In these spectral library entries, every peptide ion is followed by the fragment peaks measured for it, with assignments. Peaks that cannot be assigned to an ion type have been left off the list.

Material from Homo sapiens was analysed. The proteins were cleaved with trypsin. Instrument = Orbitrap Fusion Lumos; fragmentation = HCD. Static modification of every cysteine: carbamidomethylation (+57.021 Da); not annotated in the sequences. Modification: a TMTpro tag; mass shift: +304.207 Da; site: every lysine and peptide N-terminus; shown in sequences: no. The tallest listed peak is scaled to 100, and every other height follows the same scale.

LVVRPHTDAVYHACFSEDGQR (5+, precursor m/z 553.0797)
120.080   45 (imm(F))
136.075   51 (imm(Y))
175.118   33 (y1)
301.129   12 (YH internal)
303.177   12 (y2)
305.214   16 (whole tag)
360.198   89 (y3)
408.245   26 (b8^3)
418.298   24 (b1)
431.924   16 (b9^3)
475.225   61 (y4)
503.827   42 (b6^2)
564.988   32 (b12^3)
586.257   18 (y5-H2O)
588.667   29 (b13^3)
603.750   12 (y10^2)
604.267   40 (y5)
611.864   26 (b8^2)
642.009   28 (b14^3)
647.382   38 (b9^2)
691.299   47 (y6)
696.917   93 (b10^2)
769.443   24 (b11-H2O^2)
778.448   100 (b11^2)
838.367   31 (y7)
998.397   31 (y8)
1069.433   28 (y9)
Confidence in the match: firm, 99%

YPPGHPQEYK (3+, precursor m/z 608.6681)
136.075   19 (imm(Y))
305.214   31 (whole tag)
355.160   16 (PQE internal)
389.192   19 (PPGH internal)
427.240   16 (y4-H2O^2)
428.736   10 (b5^2)
440.283   14 (a1)
451.319   51 (y1)
468.278   100 (b1)
476.258   14 (y5-NH3^2)
484.772   17 (y5^2)
605.811   12 (b8^2)
614.383   30 (y2)
678.864   39 (y9^2)
719.403   39 (b4)
725.416   9 (y3-H2O)
743.424   34 (y3)
828.466   9 (a5)
853.469   11 (y4-H2O)
854.462   14 (y4-NH3)
856.463   17 (b5)
871.483   10 (y4)
968.535   39 (y5)
Confidence in the match: firm, 99%

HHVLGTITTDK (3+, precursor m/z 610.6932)
290.169   100 (b2^2)
305.213   15 (whole tag)
339.703   65 (b3^2)
396.245   16 (b4^2)
414.277   16 (a1)
424.756   15 (b5^2)
442.272   82 (b1)
451.319   43 (y1)
466.274   53 (b6-H2O^2)
551.333   5 (a2)
566.346   17 (y2)
579.331   33 (b2)
667.393   23 (y3)
678.399   10 (b3)
768.440   42 (y4)
881.523   6 (y5)
1039.594   11 (y7)
1152.677   6 (y8)
Confidence in the match: firm, 99%

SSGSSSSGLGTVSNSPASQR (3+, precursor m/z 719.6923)
175.118   8 (y1)
390.211   6 (y3)
461.246   6 (y4)
479.276   5 (b2)
536.300   16 (b3)
541.272   13 (y5-NH3)
558.298   30 (y5)
605.320   7 (b4-H2O)
623.331   31 (b4)
627.319   6 (y6-H2O)
645.330   24 (y6)
692.353   10 (b5-H2O)
710.363   27 (b5)
759.372   25 (y7)
769.399   6 (a6)
779.385   11 (b6-H2O)
797.394   9 (b6)
828.397   6 (y8-H2O)
829.378   12 (y8-NH3)
846.404   100 (y8)
866.411   8 (b7-H2O)
884.420   10 (b7)
923.441   13 (b8-H2O)
928.445   8 (y9-NH3)
941.448   71 (b8)
945.471   31 (y9)
1026.535   13 (a9)
1046.519   19 (y10)
1054.531   16 (b9)
1085.532   14 (y11-H2O)
1086.521   7 (y11-NH3)
1103.540   59 (y11)
1111.552   5 (b10)
1194.586   9 (b11-H2O)
1216.627   9 (y12)
Confidence in the match: firm, 99%